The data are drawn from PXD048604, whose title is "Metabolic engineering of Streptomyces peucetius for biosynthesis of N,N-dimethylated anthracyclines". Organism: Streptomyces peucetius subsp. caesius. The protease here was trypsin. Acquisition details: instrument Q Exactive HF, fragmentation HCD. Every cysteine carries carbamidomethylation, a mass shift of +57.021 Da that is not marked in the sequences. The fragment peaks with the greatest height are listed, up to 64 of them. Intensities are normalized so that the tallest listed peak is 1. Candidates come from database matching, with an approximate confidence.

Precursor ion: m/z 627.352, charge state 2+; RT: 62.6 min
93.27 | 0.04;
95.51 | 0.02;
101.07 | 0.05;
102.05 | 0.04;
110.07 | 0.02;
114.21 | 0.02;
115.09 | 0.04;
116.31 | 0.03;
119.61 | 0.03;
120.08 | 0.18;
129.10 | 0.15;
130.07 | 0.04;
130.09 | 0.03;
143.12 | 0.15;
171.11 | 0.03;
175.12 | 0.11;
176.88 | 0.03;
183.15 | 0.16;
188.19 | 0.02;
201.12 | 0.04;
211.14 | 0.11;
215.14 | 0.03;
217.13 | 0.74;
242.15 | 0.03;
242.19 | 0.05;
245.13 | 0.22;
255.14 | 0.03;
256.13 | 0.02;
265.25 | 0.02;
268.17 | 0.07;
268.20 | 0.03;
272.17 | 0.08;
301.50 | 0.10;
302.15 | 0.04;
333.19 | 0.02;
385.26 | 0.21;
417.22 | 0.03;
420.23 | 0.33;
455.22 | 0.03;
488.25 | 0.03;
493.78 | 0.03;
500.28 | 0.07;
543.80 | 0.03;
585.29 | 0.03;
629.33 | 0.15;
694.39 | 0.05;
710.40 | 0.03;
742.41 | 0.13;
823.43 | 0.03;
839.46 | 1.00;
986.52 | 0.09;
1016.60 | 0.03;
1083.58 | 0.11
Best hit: GLPFPLEDIPR
Confidence in the match: very strong
Matched intensity: 77% | Backbone bonds with an ion: 9 of 10 | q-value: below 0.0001 | Measured neutral mass: 1252.689 Da | Order not shown by the fragments: G1-L2
Ion assignments: 102.05 is immonium E; 120.08 is immonium F; 143.12 is a2; 171.11 is b2; 175.12 is y1; 183.15 is int. LP-CO; 211.14 is int. LP; 217.13 is int. PF-CO; 245.13 is int. PF; 255.14 is y2-NH3; 268.17 is b3; 272.17 is y2; 385.26 is y3; 420.23 is y7++; 455.22 is int. PLED; 500.28 is y4; 629.33 is y5; 742.41 is y6; 839.46 is y7; 986.52 is y8; 1083.58 is y9